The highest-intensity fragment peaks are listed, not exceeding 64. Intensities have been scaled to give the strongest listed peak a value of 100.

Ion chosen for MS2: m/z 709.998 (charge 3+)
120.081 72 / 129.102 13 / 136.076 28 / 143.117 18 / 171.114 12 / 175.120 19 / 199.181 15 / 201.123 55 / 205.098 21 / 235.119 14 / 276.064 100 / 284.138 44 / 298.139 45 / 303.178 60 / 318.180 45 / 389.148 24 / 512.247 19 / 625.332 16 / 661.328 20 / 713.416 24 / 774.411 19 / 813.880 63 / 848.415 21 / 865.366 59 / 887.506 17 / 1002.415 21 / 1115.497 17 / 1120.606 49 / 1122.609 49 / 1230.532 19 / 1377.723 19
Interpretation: DC(cam)ILPWLDLHSSC(cam)PVC(cam)R - 0.99
Mods: carbamidomethylation on C2, carbamidomethylation on C13 and carbamidomethylation on C16
Backbone bonds with an ion: 8 of 16
Order taken from the database: D1-C2, P5-L7, S11-C16
Peak annotations:
  276.064 b2
  813.880 y13++
  865.366 y7
  389.148 b3
  1002.415 y8
  1230.532 y10
  512.247 internal PWLD
  175.120 y1
  1115.497 y9
  625.332 internal PWLDL

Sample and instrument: Proteolytic enzyme: trypsin. These spectra were measured on Q Exactive.